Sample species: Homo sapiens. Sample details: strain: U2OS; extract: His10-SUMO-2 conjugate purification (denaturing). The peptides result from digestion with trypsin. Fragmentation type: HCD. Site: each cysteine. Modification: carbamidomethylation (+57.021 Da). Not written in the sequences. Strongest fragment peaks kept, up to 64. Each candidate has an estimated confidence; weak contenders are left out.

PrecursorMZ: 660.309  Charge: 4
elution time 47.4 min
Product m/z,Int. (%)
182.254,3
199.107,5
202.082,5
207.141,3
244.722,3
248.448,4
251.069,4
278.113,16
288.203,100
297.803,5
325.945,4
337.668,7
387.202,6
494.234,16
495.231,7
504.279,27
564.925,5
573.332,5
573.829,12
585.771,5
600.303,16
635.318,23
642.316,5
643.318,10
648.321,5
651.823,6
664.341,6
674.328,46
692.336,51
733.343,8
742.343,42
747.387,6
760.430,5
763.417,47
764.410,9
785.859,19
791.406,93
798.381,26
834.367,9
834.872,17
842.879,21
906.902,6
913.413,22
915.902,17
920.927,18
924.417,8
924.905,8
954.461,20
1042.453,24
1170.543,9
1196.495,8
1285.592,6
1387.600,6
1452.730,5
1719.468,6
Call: YRSSPTVYNSPTDKEDYMTDLR (0.99)
Chemical formula: C113H172N30O41S
Backbone bonds with an ion: 14 of 21
Species: Homo sapiens
Order taken from the database: Y1-S4, P5-T6, P11-T12, T19-D20, L21-R22
Ions assigned: 199.107: PT internal, 202.082: NS internal, 278.113: YN internal, 288.203: y2+, 337.668: b6-H2O++, 387.202: b7-H2O++, 494.234: b4+, 495.231: y12+++, 504.279: y4+, 585.771: y9++, 635.318: y5+, 664.341: a6+, 674.328: b6-H2O+, 692.336: b6+, 733.343: y12-H2O++, 742.343: y12++, 785.859: y13++, 791.406: b7+, 798.381: y6+, 834.367: y14-NH3++, 834.872: y14-NH3++ isotope, 842.879: y14++, 913.413: y7+, 915.902: y15-NH3++, 920.927: b16++, 924.417: y15++, 954.461: b8+, 1042.453: y8+, 1170.543: y9+, 1285.592: y10+